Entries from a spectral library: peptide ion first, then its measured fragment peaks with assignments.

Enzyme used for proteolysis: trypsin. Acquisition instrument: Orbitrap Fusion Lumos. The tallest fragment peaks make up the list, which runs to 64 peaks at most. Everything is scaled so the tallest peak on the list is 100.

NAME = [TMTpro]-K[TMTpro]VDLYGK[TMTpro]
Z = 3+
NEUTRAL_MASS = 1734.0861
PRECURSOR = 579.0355
#mass	Abundance	assignment
226.822	70
230.170	38
232.177	14
239.096	12
279.178	4
281.051	6
285.009	7
299.061	22
305.215	25	intact tag
318.196	6
323.225	14
355.070	19
355.264	6
357.068	24
359.029	9
369.263	15	b1^2
388.288	12
418.297	7
418.995	14
451.320	28	y1
475.003	23
476.309	75	b3^2
496.302	6
508.341	34	y2
532.852	18	b4^2
548.373	14
562.351	28
600.386	13
608.368	6
609.366	7
614.385	6	b5^2
625.359	5
651.892	7
671.406	28	y3
784.487	40	y4
787.484	55
787.984	75
789.487	66
790.492	100
804.993	7
899.516	19	y5
909.581	9
918.525	6
951.606	13	b3
995.613	11
996.603	14
997.602	14
998.587	13	y6
999.599	24
1001.618	14
1002.635	7
1070.628	7
1269.749	7
1275.764	5
1344.775	6
1350.811	9
1396.809	7
1412.826	30
1414.823	29
1416.823	28
1420.841	36
1424.856	58
1426.853	18
1755.332	6
Assignment confidence: near certain, 99%

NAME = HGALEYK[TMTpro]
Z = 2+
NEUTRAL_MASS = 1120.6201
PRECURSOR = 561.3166
#mass	Abundance	assignment
110.071	68	immonium H
195.087	60	b2
226.712	8
226.810	14
226.826	100
230.170	19
238.119	11
248.114	34	b3-H2O
256.129	13
266.125	45	b3
288.288	8
303.151	8
305.214	17	intact tag
321.445	10
331.209	12
345.173	9
361.196	10	b4-H2O
379.209	25	b4
388.288	9
425.433	9
451.319	71	y1
453.782	12
500.040	11
502.801	9
508.253	22	b5
534.356	10
538.351	63
552.310	32	parent-H2O^2
588.304	9
598.353	14
614.383	50	y2
651.436	14
725.422	12
738.468	30
743.425	31	y3
745.410	15
809.500	9
856.510	24	y4
927.545	15	y5
961.506	11
962.477	10
966.512	27
984.568	37	y6
Assignment confidence: near certain, 99%

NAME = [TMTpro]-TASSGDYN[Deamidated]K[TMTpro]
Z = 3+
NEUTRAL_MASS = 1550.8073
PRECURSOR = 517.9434
#mass	Abundance	assignment
136.076	73	immonium Y
175.119	31
225.043	7
226.813	11
226.829	23
230.170	7
239.095	8
251.103	16	internal-DY-CO
260.087	12	internal-SGD
279.097	7	internal-DY
290.113	6
305.214	15	intact tag
308.175	12
311.098	4
327.093	4
330.141	11
344.121	3
345.690	4
388.252	6
388.289	7
394.201	4
406.263	22	b1
423.162	4
444.182	5
451.320	85	y1
459.291	4	b2-H2O
466.168	6
477.300	39	b2
483.196	15
484.180	7
501.205	21
546.320	20	b3-H2O
550.389	6
551.391	7
552.394	7
564.331	32	b3
566.347	100	y2
623.369	3	a4
633.352	5	b4-H2O
635.404	2
650.456	2
651.366	11	b4
651.460	2
690.377	5	b5-H2O
708.387	15	b5
729.409	13	y3
745.415	4
751.429	2
805.403	5	b6-H2O
823.313	4
823.412	75	b6
844.440	3	y4
874.350	2
880.493	4
995.923	2
1381.223	2
1497.040	2
Assignment confidence: near certain, 99%